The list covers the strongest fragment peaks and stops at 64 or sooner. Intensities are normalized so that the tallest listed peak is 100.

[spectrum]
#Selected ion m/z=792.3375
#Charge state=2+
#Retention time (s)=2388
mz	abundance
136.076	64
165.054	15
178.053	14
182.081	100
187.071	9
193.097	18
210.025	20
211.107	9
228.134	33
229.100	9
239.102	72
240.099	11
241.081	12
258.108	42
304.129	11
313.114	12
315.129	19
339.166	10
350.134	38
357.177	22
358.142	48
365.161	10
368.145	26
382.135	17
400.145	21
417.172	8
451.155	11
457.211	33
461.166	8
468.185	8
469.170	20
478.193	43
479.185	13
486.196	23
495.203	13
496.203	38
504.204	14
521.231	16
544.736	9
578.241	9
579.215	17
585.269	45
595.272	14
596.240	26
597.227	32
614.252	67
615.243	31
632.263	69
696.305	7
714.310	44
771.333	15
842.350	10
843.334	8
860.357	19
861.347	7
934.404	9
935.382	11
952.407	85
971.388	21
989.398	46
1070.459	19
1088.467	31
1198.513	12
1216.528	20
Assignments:
182.081 → y1
239.102 → y2
368.145 → y3
496.203 → y4
595.272 → y5
952.407 → y8
417.172 → b5
504.204 → b6
632.263 → b7
860.357 → b9
989.398 → b10
1088.467 → b11
1216.528 → b12
350.134 → y3-H2O
478.193 → y4-H2O
578.241 → y5-NH3
934.404 → y8-H2O
935.382 → y8-NH3
313.114 → b4-NH3
400.145 → b5-NH3
486.196 → b6-H2O
614.252 → b7-H2O
842.350 → b9-H2O
843.334 → b9-NH3
971.388 → b10-H2O
1070.459 → b11-H2O
1198.513 → b12-H2O
187.071 → internal-EG
228.134 → internal-VQ
229.100 → internal-PM
240.099 → internal-QE-H2O
258.108 → internal-QE
315.129 → internal-QEG
339.166 → internal-EVQ-H2O
357.177 → internal-EVQ
358.142 → internal-PME
457.211 → internal-PMEV
585.269 → internal-PMEVQ
714.310 → internal-PMEVQE
136.076 → imm Y
What it could be:
* QGSGSSQPMEVQEGY, high
Chemical formula: C64H98N18O27S
Monoisotopic mass: 1582.6570 Da
Error: +2.2 ppm
Matched intensity: 77%
Bond coverage: 9 of 14
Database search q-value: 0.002
From protein: Transcription intermediary factor 1-beta (TRIM28, Q13263)
Stretches of unproven order: Q1-S5, P8-M9

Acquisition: The biological material was derived from Homo sapiens. The peptides result from digestion with trypsin. Setup: Q Exactive, HCD.